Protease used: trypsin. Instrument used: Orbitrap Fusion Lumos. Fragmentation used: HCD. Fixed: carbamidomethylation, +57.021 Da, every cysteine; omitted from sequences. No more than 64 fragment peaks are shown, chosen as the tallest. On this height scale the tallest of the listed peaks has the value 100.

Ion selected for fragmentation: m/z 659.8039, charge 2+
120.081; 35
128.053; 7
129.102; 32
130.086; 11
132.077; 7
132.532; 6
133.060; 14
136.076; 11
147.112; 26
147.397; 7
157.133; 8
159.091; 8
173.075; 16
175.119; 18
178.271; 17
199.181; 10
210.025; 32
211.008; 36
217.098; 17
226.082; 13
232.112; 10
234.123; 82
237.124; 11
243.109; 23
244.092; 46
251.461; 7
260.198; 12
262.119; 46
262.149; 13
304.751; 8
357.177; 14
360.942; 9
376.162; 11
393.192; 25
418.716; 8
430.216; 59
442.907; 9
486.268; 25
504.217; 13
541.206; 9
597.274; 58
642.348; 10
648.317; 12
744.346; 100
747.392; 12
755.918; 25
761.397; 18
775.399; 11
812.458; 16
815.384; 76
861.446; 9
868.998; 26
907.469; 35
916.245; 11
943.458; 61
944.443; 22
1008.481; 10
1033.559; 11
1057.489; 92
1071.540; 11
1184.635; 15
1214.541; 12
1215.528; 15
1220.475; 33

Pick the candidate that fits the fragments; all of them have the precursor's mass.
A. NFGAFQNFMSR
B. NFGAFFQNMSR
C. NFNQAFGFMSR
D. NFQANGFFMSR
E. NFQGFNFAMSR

C
The number of matched b and y ions is 5 for A, 5 for B, 11 for C, 6 for D and 5 for E.

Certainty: high, 99%
Annotation: 120.08 = imm F, 175.12 = y1, 234.12 = a2, 243.11 = int. NQ, 262.12 = b2, 262.15 = y2, 376.16 = b3, 393.19 = y3, 504.22 = b4, 597.27 = y5, 744.35 = y6, 815.38 = y7, 943.46 = y8, 1057.49 = y9